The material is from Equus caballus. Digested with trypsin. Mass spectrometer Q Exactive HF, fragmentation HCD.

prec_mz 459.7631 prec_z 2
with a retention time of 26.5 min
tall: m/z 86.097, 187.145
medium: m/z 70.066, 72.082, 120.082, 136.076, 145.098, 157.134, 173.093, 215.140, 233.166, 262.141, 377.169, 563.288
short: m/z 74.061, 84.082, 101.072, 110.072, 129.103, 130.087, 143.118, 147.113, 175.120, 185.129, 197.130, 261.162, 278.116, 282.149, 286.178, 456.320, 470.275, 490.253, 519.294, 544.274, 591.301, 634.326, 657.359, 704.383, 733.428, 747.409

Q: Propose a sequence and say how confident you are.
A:
1) ITLTLDN[+0.9840]K, confident, 99%

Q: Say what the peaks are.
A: T immonium at 74.061 | K-NH3 immonium at 84.082 | L/I immonium at 86.097 | y1-H2O at 129.103 | y1-NH3 at 130.087 | y1 at 147.113 | a2 at 187.145 | b2-H2O at 197.130 | b2 at 215.140 | y2 at 262.141 | y3 at 377.169 | y4 at 490.253 | y5 at 591.301 | y6 at 704.383

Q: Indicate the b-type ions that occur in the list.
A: b2.

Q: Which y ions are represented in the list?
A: y1, y2, y3, y4, y5 and y6.